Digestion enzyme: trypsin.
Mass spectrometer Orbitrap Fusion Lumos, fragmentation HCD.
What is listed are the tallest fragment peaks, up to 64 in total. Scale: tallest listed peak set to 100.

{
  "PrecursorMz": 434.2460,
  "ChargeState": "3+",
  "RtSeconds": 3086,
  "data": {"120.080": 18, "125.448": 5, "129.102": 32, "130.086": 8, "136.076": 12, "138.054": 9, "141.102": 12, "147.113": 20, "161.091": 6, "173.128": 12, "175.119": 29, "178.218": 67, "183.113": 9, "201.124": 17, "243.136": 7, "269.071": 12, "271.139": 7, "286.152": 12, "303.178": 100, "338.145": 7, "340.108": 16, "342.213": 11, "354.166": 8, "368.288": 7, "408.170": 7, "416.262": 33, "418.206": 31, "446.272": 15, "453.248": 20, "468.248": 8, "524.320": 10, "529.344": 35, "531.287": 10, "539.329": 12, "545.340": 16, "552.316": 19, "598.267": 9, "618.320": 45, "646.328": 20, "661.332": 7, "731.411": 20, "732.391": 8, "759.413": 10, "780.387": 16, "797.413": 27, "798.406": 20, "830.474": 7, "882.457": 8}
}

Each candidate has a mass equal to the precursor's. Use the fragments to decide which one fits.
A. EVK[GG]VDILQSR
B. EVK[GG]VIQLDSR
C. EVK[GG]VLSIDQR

It is C, EVK[GG]VLSIDQR. Counting the matched b and y ions gives 3 for A, 5 for B and 8 for C.

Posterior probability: 99%
Ion assignments: y1 = 175.12, y2 = 303.18, y3 = 418.21, y4 = 531.29, y5 = 618.32, y6 = 731.41, y7 = 830.47, b5²⁺ = 342.21, y2-NH3 = 286.15, b3-H2O = 453.25, b4-H2O = 552.32, a2 = 201.12